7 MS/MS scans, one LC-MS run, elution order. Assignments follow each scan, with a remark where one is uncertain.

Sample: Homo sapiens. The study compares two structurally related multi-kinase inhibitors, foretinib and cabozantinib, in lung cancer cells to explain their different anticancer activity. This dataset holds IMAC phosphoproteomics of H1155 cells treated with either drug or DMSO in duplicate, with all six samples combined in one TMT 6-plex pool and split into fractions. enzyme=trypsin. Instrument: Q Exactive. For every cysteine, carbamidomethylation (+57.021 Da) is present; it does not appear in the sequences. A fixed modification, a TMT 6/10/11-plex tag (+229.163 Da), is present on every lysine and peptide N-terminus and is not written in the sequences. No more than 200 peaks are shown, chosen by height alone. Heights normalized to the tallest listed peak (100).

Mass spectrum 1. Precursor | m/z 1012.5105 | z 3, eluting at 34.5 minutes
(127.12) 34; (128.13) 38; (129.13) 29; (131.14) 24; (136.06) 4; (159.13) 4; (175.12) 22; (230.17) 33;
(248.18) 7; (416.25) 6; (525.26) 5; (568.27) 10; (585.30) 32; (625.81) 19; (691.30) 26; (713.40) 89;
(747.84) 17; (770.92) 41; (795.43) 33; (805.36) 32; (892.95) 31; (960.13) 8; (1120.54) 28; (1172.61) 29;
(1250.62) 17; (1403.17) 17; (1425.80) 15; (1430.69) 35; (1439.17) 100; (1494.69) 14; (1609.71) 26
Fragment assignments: {"175.12": "y1 +R", "585.30": "y5", "795.43": "y7 +PL", "1425.80": "y10 +WSK", "713.40": "y10^2+", "770.92": "y11^2+ +D", "892.95": "y13^2+ +ED", "1172.61": "y16^2+ +KSD", "416.25": "b1 +W", "691.30": "b3 +CD", "1250.62": "b6 +KSD", "625.81": "b6^2+", "1494.69": "b8 +ED", "747.84": "b8^2+", "1609.71": "b9 +D", "805.36": "b9^2+", "1120.54": "b12^2+ +WSK", "1430.69": "b18^2+", "568.27": "y5-NH3", "230.17": "tag ion", "127.12": "tag reporter", "128.13": "tag reporter", "129.13": "tag reporter", "131.14": "tag reporter"}
Assignment: WCDKSDEDDWSKPLPPSER with an M+1 precursor
P(correct): 90%
Not ruled out: n/a
Elemental formula: C125[13C]12H207N30[15N]3O42S; Matched intensity: 82%; From protein: ATP-dependent RNA helicase DDX3X (DDX3X, O00571); Order not fixed by the main ion series: C2-D3, K4-D6, E7-D8, W10-K12, P13-L14, P15-E18

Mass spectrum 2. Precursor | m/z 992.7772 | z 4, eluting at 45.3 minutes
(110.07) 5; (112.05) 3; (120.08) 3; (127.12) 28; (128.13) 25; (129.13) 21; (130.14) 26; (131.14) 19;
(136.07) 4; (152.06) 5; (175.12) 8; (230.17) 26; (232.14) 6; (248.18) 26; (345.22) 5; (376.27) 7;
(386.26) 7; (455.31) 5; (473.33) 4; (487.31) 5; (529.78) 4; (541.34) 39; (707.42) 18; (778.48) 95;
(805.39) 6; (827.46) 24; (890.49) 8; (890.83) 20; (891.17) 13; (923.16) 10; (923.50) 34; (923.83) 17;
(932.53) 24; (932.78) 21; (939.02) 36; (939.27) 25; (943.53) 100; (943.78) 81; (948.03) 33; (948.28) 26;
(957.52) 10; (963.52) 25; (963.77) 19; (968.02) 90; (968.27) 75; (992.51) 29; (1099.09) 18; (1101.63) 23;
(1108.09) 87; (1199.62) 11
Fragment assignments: {"175.12": "y1 +R", "232.14": "y2 +G", "345.22": "y3 +L", "541.34": "y5 +PV", "805.39": "y7 +PS[+79.9663]", "1199.62": "y11", "827.46": "y13^2+ +PK", "487.31": "b3 +TGV", "957.52": "b7", "923.16": "b20^3+", "707.42": "y7-H3PO4", "1101.63": "y11-H3PO4", "778.48": "y13-H3PO4^2+", "1108.09": "b18-H3PO4^2+", "230.17": "tag ion", "127.12": "tag reporter", "128.13": "tag reporter", "129.13": "tag reporter", "130.14": "tag reporter", "131.14": "tag reporter"}
Assignment: TGVLNENTVSAGKDLSTS[+79.9663]PKPSPIPS[+79.9663]PVLGR with an M+2 precursor
P(correct): 65%
Not ruled out: TGVLNENTVSAGKDLS[+79.9663]TSPKPSPIPS[+79.9663]PVLGR with an M+2 precursor (10%); TGVLNENTVS[+79.9663]AGKDLSTSPKPSPIPS[+79.9663]PVLGR with an M+2 precursor (10%); TGVLNENT[+79.9663]VSAGKDLSTSPKPSPIPS[+79.9663]PVLGR with an M+2 precursor (5%); something unlisted (10%)
These differ only in where the modification sits.
From protein: EH domain-binding protein 1 (EHBP1, Q8NDI1)

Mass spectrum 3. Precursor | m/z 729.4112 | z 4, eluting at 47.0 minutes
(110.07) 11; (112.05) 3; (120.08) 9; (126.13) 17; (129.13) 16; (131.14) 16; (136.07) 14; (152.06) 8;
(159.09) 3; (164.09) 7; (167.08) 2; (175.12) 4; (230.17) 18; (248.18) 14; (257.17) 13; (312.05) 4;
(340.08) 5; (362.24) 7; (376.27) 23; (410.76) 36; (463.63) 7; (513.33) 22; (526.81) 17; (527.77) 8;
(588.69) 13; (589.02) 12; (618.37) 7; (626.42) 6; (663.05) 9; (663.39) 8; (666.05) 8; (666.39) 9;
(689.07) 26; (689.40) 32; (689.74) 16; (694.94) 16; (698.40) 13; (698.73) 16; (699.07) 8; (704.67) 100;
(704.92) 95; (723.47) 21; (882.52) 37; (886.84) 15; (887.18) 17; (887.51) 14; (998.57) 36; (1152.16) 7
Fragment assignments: {"376.27": "y1 +K", "513.33": "y2 +H", "257.17": "y2^2+", "626.42": "y3 +L", "723.47": "y4 +P", "362.24": "y4^2+", "410.76": "y5^2+ +P", "694.94": "b6^2+", "463.63": "b6^3+", "882.52": "b9^2+ +LFD", "588.69": "b9^3+", "526.81": "y7-H3PO4^2+", "998.57": "b11-H3PO4^2+", "1152.16": "b14-H3PO4^2+", "704.67": "precursor-H3PO4^4+", "110.07": "immonium H", "120.08": "immonium F", "230.17": "tag ion", "126.13": "tag reporter", "129.13": "tag reporter", "131.14": "tag reporter", "589.02": "b9^3+ isotope", "704.92": "precursor-H3PO4^4+ isotope"}
Assignment: SEKLKDLFDYS[+79.9663]PPLHK with an M+1 precursor
P(correct): 90%
Not ruled out: n/a
Elemental formula: C121[13C]16H218N25[15N]4O37P; Matched intensity: 67%; From protein: Bcl-2-associated transcription factor 1 (BCLAF1, Q9NYF8); Order not fixed by the main ion series: S1-D6, L7-D9, Y10-S11

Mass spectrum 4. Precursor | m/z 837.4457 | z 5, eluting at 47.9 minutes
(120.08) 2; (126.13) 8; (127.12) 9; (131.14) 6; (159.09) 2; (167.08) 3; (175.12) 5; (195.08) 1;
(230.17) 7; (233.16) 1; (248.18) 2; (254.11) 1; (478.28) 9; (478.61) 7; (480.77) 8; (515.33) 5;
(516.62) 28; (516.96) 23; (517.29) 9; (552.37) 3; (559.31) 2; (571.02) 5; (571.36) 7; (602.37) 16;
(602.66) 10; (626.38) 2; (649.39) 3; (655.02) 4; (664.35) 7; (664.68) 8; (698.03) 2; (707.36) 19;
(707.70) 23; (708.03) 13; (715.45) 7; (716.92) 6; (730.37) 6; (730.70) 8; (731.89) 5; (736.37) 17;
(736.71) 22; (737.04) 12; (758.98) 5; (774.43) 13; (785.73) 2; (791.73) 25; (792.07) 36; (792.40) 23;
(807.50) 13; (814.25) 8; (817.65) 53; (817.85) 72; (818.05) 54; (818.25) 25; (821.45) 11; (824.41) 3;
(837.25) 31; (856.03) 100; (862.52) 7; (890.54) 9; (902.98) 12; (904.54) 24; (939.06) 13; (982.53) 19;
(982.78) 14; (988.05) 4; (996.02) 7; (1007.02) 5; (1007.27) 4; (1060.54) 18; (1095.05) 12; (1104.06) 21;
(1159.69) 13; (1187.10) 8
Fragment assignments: {"175.12": "y1 +R", "515.33": "y5", "602.37": "y6 +S", "715.45": "y7 +I", "862.52": "y8 +F", "1159.69": "y11 +PTV", "758.98": "y12^2+ +K", "807.50": "y13^2+ +P", "856.03": "y14^2+ +P", "571.02": "y14^3+", "988.05": "y16^2+ +PS[+79.9663]", "480.77": "b4^2+", "716.92": "b6^2+ +KD", "478.28": "b6^3+", "774.43": "b7^2+ +D", "516.62": "b7^3+", "559.31": "b8^3+ +Q", "902.98": "b9^2+ +E", "996.02": "b10^2+ +W", "664.35": "b10^3+", "1060.54": "b11^2+ +E", "707.36": "b11^3+", "1104.06": "b12^2+ +S", "736.37": "b12^3+", "890.54": "y15-H3PO4^2+", "939.06": "y16-H3PO4^2+", "1095.05": "b12-H2O^2+", "1187.10": "b14-H3PO4^2+", "552.37": "int. PPK", "120.08": "immonium F", "159.09": "immonium W", "230.17": "tag ion", "126.13": "tag reporter", "127.12": "tag reporter", "131.14": "tag reporter", "478.61": "b6^3+ isotope", "516.96": "b7^3+ isotope", "517.29": "b7^3+ 2nd isotope", "571.36": "y14^3+ isotope", "664.68": "b10^3+ isotope", "707.70": "b11^3+ isotope", "708.03": "b11^3+ 2nd isotope", "736.71": "b12^3+ isotope", "737.04": "b12^3+ 2nd isotope"}
Assignment: EEKDKDDQEWESPS[+79.9663]PPKPTVFISGVIAR with an M+2 precursor
P(correct): 98%
Not ruled out: n/a
Elemental formula: C173[13C]16H299N40[15N]4O59P; Matched intensity: 55%; From protein: Death-associated protein 1 (DAP, P51397); Order not fixed by the main ion series: E1-D4, K5-D6, P13-S14, P18-V20, G24-A27

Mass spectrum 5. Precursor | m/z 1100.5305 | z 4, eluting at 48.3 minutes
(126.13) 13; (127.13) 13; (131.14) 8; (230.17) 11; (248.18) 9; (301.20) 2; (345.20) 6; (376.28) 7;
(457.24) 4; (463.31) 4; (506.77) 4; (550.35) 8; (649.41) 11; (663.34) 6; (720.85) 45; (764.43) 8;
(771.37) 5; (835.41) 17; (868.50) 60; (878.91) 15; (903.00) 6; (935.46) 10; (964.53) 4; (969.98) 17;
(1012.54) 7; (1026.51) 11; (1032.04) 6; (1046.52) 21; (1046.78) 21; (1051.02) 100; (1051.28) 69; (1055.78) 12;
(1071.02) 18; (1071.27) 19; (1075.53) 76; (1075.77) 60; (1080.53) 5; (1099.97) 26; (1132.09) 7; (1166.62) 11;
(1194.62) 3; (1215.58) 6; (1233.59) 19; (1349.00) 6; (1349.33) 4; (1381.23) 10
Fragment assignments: {"376.28": "y1 +K", "463.31": "y2 +S", "649.41": "y4 +VS", "764.43": "y5 +D", "1194.62": "y9", "868.50": "y12^2+ +PSK", "345.20": "b1 +D", "457.24": "b5^2+", "1012.54": "b6 +V", "506.77": "b6^2+", "663.34": "b9^2+ +SPE", "720.85": "b10^2+ +D", "771.37": "b11^2+ +T", "835.41": "b12^2+ +Q", "878.91": "b13^2+ +S", "935.46": "b14^2+ +L", "903.00": "y13-H3PO4^2+", "1032.04": "y15-H3PO4^2+", "969.98": "b15-H3PO4^2+", "1026.51": "b16-H3PO4^2+", "1075.53": "precursor-H3PO4^4+", "230.17": "tag ion", "126.13": "tag reporter", "127.13": "tag reporter", "131.14": "tag reporter", "1075.77": "precursor-H3PO4^4+ isotope"}
Assignment: DRWPEVSPEDTQSLS[+79.9663]LSEES[+79.9663]PSKETSLDVSSK with an M+2 precursor
P(correct): 85%
Not ruled out: DRWPEVSPEDTQSLSLS[+79.9663]EES[+79.9663]PSKETSLDVSSK with an M+2 precursor (5%)
These differ only in where the modification sits.
Elemental formula: C173[13C]12H299N42[15N]3O73P2; Matched intensity: 53%; From protein: Microtubule-associated protein 1A (MAP1A, P78559); Order not fixed by the main ion series: R2-E5, S7-E9, S15-S20, P21-K23, E24-L27, V29-S30

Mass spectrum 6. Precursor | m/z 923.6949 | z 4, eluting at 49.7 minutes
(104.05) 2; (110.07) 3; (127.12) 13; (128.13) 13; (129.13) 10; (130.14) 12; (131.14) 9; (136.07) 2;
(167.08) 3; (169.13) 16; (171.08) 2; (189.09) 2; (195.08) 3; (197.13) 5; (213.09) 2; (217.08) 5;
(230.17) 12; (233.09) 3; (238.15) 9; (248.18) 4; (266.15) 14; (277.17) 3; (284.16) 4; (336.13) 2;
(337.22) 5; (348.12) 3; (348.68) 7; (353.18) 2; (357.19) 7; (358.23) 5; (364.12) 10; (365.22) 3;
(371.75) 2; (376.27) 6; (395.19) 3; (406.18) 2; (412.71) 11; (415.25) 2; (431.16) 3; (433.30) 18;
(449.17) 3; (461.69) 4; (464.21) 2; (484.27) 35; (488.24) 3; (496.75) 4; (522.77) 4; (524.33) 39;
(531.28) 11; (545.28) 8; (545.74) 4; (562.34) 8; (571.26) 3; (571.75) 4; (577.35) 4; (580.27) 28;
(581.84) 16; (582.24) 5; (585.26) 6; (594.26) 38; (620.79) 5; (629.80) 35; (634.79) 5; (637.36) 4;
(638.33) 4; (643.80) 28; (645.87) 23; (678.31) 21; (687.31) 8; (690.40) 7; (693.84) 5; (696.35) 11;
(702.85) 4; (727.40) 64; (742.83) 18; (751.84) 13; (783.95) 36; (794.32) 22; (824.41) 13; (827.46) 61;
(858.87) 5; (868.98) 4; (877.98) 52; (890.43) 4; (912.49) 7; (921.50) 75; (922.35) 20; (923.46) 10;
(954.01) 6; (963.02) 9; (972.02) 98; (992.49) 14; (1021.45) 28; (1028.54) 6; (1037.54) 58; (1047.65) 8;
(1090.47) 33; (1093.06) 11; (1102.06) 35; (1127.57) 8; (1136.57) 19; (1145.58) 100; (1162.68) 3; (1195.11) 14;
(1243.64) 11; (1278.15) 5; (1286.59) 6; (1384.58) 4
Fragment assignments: {"376.27": "y1 +K", "433.30": "y2 +G", "562.34": "y3 +E", "690.40": "y4 +Q", "1047.65": "y5 +K", "524.33": "y5^2+", "1162.68": "y6 +D", "581.84": "y6^2+", "645.87": "y7^2+ +Q", "727.40": "y8^2+ +Y", "783.95": "y9^2+ +L", "827.46": "y10^2+ +S", "877.98": "y11^2+ +T", "921.50": "y12^2+ +S", "972.02": "y13^2+ +T", "890.43": "y19^3+", "358.23": "b1 +Q", "415.25": "b2 +G", "582.24": "b3 +S[+79.9663]", "794.32": "b5 +PD", "1021.45": "b7 +QV", "1384.58": "b10 +S[+79.9663]PV", "637.36": "y7-NH3^2+", "868.98": "y11-H2O^2+", "912.49": "y12-H2O^2+", "963.02": "y13-H2O^2+", "484.27": "b3-H3PO4", "696.35": "b5-H3PO4", "824.41": "b6-H3PO4", "1090.47": "b8-H3PO4", "1286.59": "b10-H3PO4", "169.13": "int. PV-CO", "171.08": "int. TS-H2O", "189.09": "int. TS", "197.13": "int. PV", "213.09": "int. PD", "217.08": "int. SE", "266.15": "int. PVS-H2O", "284.16": "int. PVS", "364.12": "int. VS[+79.9663]P", "104.05": "immonium M", "136.07": "immonium Y", "230.17": "tag ion", "127.12": "tag reporter", "128.13": "tag reporter", "129.13": "tag reporter", "130.14": "tag reporter", "131.14": "tag reporter"}
Assignment: QGS[+79.9663]PDQVS[+79.9663]PVSEM[+15.9949]TSTSLYQDKQEGK with an M+2 precursor
P(correct): 99%
Not ruled out: n/a
Elemental formula: C141[13C]12H250N35[15N]3O60P2S; Matched intensity: 56%; From protein: Microtubule-associated protein 1B (MAP1B, P46821); Order not fixed by the main ion series: P4-D5, Q6-V7, S8-V10, S11-M13

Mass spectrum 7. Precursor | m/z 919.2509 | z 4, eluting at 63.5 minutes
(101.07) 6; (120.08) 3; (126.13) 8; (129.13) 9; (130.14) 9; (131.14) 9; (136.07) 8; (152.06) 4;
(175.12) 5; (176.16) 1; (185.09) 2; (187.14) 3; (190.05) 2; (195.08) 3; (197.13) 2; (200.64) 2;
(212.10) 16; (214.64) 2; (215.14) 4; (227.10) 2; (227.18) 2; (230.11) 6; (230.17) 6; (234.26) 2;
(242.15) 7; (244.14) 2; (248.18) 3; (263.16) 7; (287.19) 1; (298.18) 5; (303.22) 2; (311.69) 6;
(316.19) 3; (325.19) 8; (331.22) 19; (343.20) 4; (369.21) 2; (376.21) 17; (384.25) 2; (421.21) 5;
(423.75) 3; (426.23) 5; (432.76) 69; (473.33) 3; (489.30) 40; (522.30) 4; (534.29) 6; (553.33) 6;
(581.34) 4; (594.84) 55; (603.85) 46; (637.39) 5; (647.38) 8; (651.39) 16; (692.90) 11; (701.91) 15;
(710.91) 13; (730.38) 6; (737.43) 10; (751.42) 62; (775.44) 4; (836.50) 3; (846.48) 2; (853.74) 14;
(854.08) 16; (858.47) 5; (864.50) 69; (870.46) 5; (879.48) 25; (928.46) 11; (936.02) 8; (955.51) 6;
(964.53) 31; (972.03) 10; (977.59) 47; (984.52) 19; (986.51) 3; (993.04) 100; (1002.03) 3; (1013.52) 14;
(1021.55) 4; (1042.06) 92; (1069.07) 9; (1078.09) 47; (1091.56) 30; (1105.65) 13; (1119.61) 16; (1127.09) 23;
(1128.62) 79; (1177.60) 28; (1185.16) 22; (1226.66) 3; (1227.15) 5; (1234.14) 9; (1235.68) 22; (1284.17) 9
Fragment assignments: {"175.12": "y1 +R", "928.46": "y15^2+", "1013.52": "y17^2+ +GI", "1091.56": "y19^2+ +VG", "1127.09": "y20^2+ +A", "1177.60": "y21^2+ +T", "1234.14": "y22^2+ +L", "331.22": "b1 +T", "751.42": "b5", "864.50": "b6 +L", "977.59": "b7 +L", "1105.65": "b8 +Q", "244.14": "y2-H3PO4", "879.48": "y15-H3PO4^2+", "936.02": "y16-H3PO4^2+", "964.53": "y17-H3PO4^2+", "993.04": "y18-H3PO4^2+", "1078.09": "y20-H3PO4^2+", "1128.62": "y21-H3PO4^2+", "1185.16": "y22-H3PO4^2+", "1235.68": "y23-H3PO4^2+", "303.22": "a1", "187.14": "int. TL-CO", "197.13": "int. TL-H2O", "212.10": "int. QT-H2O", "215.14": "int. TL", "227.10": "int. PE", "227.18": "int. LL", "230.11": "int. QT", "242.15": "int. LQ", "298.18": "int. TLT-H2O", "316.19": "int. TLT", "325.19": "int. LQT-H2O", "343.20": "int. LQT", "421.21": "int. PPPE", "534.29": "int. PPPEL", "647.38": "int. PPPELL", "101.07": "immonium Q", "230.17": "tag ion", "126.13": "tag reporter", "129.13": "tag reporter", "130.14": "tag reporter", "131.14": "tag reporter"}
Assignment: TPPPELLQTLTAVGGIGQLTAAKEESGGRS[+79.9663]R with an M+1 precursor
P(correct): 70%
Not ruled out: TPPPELLQTLTAVGGIGQLTAAKEES[+79.9663]GGRSR with an M+1 precursor (20%); TPPPELLQTLTAVGGIGQLT[+79.9663]AAKEESGGRSR with an M+1 precursor (5%)
These differ only in where the modification sits.
From protein: Huntingtin (HTT, P42858)